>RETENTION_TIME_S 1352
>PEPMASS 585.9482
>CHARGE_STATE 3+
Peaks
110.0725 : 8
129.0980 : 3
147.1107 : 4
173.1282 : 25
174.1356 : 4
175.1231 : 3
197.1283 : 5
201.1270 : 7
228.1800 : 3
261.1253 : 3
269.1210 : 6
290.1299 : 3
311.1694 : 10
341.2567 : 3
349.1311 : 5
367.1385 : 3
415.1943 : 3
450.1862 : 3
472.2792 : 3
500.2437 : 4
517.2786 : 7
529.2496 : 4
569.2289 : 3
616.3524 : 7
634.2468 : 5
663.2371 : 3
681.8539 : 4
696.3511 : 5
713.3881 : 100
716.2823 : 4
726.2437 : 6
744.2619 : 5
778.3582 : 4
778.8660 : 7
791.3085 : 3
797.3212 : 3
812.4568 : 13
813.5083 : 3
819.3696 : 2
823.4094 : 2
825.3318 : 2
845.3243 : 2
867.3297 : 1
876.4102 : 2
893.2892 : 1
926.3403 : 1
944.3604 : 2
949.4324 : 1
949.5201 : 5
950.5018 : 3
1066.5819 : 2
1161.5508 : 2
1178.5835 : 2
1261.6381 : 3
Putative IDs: {"SLETM(ox)NDHVPVNVER": "99%"}
Intensity explained: 61% | Cleavages seen: 7 of 14 | Precursor neutral mass: 1754.823 Da | Order taken from the database: S1-L2, E3-M5, N6-D7, N12-R15
Ions assigned:
  713.3881 y6
  173.1282 a2
  812.4568 y7
  311.1694 internal PVN
  110.0725 immonium H
  201.1270 b2
  616.3524 y5
  517.2786 y4
  197.1283 internal VP
  949.5201 y8
  500.2437 y4-NH3
  778.3582 y13²⁺
  1178.5835 y10
  944.3604 b8
  1161.5508 y10-NH3

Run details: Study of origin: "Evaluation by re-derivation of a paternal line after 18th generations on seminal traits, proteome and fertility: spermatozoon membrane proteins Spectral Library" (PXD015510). The analysed material came from Oryctolagus cuniculus cuniculus. Digestion protease: trypsin. Run on TripleTOF 5600.